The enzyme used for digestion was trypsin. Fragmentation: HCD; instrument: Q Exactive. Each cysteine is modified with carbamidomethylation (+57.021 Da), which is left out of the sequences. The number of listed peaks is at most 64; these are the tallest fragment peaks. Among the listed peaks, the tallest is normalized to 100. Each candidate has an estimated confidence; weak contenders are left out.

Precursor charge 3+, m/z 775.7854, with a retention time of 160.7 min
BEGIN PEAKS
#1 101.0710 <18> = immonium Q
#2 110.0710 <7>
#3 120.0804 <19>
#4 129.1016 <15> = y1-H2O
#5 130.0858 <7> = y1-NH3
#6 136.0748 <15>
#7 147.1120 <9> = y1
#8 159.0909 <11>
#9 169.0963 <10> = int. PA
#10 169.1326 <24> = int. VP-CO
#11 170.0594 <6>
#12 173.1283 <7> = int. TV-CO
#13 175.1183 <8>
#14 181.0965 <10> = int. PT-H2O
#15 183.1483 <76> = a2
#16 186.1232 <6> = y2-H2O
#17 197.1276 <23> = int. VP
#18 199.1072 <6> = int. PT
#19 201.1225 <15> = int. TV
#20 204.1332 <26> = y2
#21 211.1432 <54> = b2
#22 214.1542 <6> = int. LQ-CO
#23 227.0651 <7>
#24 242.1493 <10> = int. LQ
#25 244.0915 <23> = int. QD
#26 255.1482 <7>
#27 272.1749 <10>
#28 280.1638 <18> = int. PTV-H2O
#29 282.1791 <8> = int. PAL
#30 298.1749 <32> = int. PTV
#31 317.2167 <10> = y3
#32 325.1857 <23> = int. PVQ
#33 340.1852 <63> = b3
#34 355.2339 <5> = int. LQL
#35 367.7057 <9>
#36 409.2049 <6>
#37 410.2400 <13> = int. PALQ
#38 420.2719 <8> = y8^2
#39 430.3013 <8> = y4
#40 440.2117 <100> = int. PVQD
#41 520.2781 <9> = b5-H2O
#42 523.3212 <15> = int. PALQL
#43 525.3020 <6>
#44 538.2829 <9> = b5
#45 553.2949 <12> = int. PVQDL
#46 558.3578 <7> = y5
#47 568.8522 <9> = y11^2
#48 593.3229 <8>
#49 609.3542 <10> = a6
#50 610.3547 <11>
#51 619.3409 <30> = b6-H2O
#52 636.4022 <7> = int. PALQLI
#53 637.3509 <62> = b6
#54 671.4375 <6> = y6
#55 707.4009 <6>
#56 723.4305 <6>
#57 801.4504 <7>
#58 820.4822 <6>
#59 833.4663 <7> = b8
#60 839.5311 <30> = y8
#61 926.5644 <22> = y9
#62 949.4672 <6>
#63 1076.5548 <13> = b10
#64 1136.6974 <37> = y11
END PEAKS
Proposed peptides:
#1 PIEPTVPVQDLPLSPALQLIGK, probability 0.99
Calculated monoisotopic mass: 2324.3355 Da
Share of listed intensity explained: 85%
Cleavages seen: 15 of 21
Neutral mass: 2324.334 Da
Stretches of unproven order: P1-I2, P4-T5, P7-V8, Q9-D10, P12-L13, P15-A16